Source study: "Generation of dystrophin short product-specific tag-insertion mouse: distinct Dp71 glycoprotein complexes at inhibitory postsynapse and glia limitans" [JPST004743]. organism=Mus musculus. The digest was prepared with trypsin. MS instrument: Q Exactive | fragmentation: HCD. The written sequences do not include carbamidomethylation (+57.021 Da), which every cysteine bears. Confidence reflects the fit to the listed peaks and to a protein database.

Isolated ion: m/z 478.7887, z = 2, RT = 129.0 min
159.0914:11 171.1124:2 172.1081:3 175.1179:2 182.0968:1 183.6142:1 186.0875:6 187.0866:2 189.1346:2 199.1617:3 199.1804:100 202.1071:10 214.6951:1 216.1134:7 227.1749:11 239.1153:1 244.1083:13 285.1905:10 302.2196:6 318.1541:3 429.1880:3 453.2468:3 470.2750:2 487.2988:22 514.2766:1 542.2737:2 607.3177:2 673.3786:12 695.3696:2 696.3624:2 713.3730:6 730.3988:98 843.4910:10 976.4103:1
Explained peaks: 199.1804 = a2 | 730.3988 = y6 | 487.2988 = y4 | 244.1083 = int. GW | 673.3786 = y5 | 227.1749 = b2 | 159.0914 = imm W | 285.1905 = y2-NH3 | 843.4910 = y7 | 216.1134 = int. GW-CO | 186.0875 = int. GQ | 713.3730 = y6-NH3 | 302.2196 = y2 | 429.1880 = int. GWGQ | 172.1081 = y1-NH3 | 470.2750 = b4 | 189.1346 = y1 | 171.1124 = int. IG
Proposed sequence: LIGWGQIR(me)
Confidence: 90%
Not ruled out: -
Precursor error: +2.6 ppm; Share of listed intensity explained: 90%; Cleavages seen: 6 of 7; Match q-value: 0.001; Residues the ladder does not order: G5-Q6